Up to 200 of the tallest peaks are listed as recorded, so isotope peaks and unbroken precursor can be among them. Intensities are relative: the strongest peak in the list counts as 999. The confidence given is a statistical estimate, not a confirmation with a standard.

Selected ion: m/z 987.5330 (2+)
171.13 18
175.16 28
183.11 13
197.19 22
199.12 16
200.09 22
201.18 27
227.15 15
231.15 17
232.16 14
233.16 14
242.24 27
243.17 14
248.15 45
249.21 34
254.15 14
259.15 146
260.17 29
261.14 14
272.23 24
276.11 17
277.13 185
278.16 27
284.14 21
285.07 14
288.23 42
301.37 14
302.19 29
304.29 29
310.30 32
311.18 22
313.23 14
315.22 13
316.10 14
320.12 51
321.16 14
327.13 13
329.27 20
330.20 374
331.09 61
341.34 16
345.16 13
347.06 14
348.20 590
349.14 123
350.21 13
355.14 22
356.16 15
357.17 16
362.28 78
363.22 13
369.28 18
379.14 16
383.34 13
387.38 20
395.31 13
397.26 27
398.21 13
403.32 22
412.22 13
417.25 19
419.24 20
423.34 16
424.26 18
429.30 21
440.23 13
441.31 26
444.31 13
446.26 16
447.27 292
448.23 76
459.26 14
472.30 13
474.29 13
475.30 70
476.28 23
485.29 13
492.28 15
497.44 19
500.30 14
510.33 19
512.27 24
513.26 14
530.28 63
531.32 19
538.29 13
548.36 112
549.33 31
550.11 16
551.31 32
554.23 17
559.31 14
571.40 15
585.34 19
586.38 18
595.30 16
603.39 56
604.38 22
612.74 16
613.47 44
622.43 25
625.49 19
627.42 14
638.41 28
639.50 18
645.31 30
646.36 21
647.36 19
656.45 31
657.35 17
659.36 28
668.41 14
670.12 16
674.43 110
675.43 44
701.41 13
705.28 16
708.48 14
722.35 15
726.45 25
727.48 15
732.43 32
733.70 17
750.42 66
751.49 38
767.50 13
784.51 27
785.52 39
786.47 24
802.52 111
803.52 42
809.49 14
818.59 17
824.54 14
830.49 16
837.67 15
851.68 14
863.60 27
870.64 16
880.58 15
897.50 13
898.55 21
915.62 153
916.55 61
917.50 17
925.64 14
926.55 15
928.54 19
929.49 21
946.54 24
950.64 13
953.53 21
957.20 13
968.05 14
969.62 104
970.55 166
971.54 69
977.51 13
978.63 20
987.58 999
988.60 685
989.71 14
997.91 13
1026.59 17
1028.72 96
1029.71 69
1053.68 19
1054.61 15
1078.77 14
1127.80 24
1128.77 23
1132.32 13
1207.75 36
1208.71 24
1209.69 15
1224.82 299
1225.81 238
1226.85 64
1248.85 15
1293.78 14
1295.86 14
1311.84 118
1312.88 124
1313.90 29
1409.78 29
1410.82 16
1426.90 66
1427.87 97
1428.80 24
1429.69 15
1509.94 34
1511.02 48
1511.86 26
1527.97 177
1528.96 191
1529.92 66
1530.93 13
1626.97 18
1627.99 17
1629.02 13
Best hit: [+27.9949]-FTAVTDSPVLLQAQLNTK (leaning, 80%); else FT[+27.9949]AVTDSPVLLQAQLNTK (doubtful, 5%); else none of these (doubtful, 15%)
Too few site-determining ions to place the modification firmly.
Organism: Homo sapiens
Measured neutral mass: 1973.051 Da
Explained peaks, assuming the first: 248.15 y2; 259.15 b2-H2O; 277.13 b2; 320.12 a3; 330.20 b3-H2O; 348.20 b3; 362.28 y3; 363.22 y3 isotope; 429.30 b4-H2O; 447.27 b4; 448.23 b4 isotope; 475.30 y4; 476.28 y4 isotope; 530.28 b5-H2O; 531.32 b5-H2O isotope; 548.36 b5; 549.33 b5 isotope; 603.39 y5; 604.38 y5 isotope; 674.43 y6; 675.43 y6 isotope; 732.43 b7-H2O; 750.42 b7; 751.49 b7 isotope; 784.51 y7-H2O; 785.52 y7-NH3; 786.47 y7-NH3 isotope; 802.52 y7; 803.52 y7 isotope; 898.55 y8-NH3; 915.62 y8; 916.55 y8 isotope; 928.54 b9-H2O; 946.54 b9; 1028.72 y9; 1029.71 y9 isotope; 1127.80 y10; 1207.75 y11-NH3; 1208.71 y11-NH3 isotope; 1224.82 y11; 1225.81 y11 isotope; 1311.84 y12; 1426.90 y13; 1509.94 y14-H2O; 1527.97 y14; 1528.96 y14 isotope; 1626.97 y15; 1627.99 y15 isotope

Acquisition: The biological material was derived from Homo sapiens. Sample conditions: material: skeletal muscle biopsy; clinical group: healthy (no neuromuscular disorder); extract: whole tissue protein lysate, tryptic digest. Cleavage enzyme: trypsin. The peptide ions were fragmented by HCD; the mass spectrometer was Orbitrap Fusion Lumos. Fragments were measured at unit resolution, so match them within 0.5 m/z.